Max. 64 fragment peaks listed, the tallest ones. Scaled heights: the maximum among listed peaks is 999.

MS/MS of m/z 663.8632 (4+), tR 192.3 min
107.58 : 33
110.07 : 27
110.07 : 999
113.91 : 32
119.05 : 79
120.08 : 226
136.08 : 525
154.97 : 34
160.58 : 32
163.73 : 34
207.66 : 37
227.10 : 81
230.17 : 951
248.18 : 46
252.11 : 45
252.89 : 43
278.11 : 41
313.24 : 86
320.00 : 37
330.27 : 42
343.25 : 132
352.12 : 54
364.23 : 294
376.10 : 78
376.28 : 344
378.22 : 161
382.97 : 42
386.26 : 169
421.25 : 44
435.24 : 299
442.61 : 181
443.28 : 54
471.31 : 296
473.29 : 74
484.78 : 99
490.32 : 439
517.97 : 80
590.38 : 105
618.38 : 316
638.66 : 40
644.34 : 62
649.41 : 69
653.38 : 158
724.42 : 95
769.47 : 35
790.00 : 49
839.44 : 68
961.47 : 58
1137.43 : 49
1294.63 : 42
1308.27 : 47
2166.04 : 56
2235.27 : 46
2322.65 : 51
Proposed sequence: [TMT6plex]-LQFHNVK[TMT6plex]PEC[Methylthio]LDAYNK[TMT6plex]
Assignment confidence: very strong, 99%
Chemical formula: C111[13C]12H193N26[15N]3O31S2 | Calculated mass: 2651.4172 Da | Precursor error: +2.4 ppm | Intensity explained: 76% | Backbone bonds with an ion: 13 of 15 | Protein match: Nipsnap homolog 2 (NIPSNAP2, G1SG31) | Residues: 66-81 | Taxon: Oryctolagus cuniculus | Precursor neutral mass: 2651.424 Da
Ions assigned: 110.07 Imm-H, 120.08 Imm-F, 136.08 Imm-Y, 227.10 internal PE, 230.17 whole tag, 252.11 internal HN, 278.11 internal YN, 343.25 b1, 376.10 internal PEC[Methylthio], 376.28 y1, 378.22 b4++, 435.24 b5++, 442.61 b7+++, 471.31 b2, 473.29 y2-NH3, 484.78 b6++, 490.32 y2, 517.97 b9+++, 590.38 a3, 618.38 b3, 653.38 y3, 724.42 y4, 839.44 y5

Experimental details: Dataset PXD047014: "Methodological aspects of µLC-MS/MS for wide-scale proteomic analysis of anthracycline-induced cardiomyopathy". Species sampled: Oryctolagus cuniculus. Conditions of this sample: strain: New Zealand White; material: left ventricular myocardium; tmt channels: daunorubicin-treated and saline control, 3 animals each. Protein cleavage by trypsin. The spectra come from Q Exactive, and fragmentation was by HCD.